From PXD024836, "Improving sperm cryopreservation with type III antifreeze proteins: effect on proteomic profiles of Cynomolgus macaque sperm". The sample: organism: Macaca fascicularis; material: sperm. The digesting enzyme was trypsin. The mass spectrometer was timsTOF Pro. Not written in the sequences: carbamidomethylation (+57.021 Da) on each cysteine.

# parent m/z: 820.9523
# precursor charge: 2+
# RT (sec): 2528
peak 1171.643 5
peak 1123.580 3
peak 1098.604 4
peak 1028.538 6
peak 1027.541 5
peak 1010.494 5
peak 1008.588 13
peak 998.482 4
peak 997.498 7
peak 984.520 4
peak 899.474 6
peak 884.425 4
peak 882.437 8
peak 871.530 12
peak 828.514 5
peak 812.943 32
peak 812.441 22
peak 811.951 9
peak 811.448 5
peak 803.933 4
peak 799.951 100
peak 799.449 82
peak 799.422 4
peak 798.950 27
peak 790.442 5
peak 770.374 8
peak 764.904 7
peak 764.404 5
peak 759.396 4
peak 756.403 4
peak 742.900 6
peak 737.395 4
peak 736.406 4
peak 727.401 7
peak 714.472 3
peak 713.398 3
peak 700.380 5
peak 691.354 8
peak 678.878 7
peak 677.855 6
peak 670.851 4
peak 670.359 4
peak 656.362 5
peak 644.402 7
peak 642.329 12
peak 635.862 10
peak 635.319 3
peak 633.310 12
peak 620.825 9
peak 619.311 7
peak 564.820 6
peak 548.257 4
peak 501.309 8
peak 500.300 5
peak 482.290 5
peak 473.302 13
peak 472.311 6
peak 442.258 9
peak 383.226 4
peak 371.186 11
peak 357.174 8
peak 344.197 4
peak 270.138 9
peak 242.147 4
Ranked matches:
- IGAEVYHNLK[+43.0058]NVIK 0.90
Modified residues: carbamylation on K10
Elemental formula: C74H121N21O21
Error: -8.9 ppm
Matched intensity: 32%
Backbone bonds with an ion: 10 of 13
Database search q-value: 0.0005
Precursor neutral mass: 1639.890 Da
Peak labels:
mz,ion
812.943,parent-NH3^2 isotope
812.441,parent-NH3^2
473.302,y4
1008.588,y8
633.310,b11-NH3^2
871.530,y7
371.186,b4
635.862,y10^2
811.951,parent-H2O^2
691.354,b12^2
357.174,internal-GAEV
770.374,b7
764.904,y13^2 isotope
997.498,b9
644.402,y5
1171.643,y9
764.404,y13^2
700.380,y11^2
242.147,b3
884.425,b8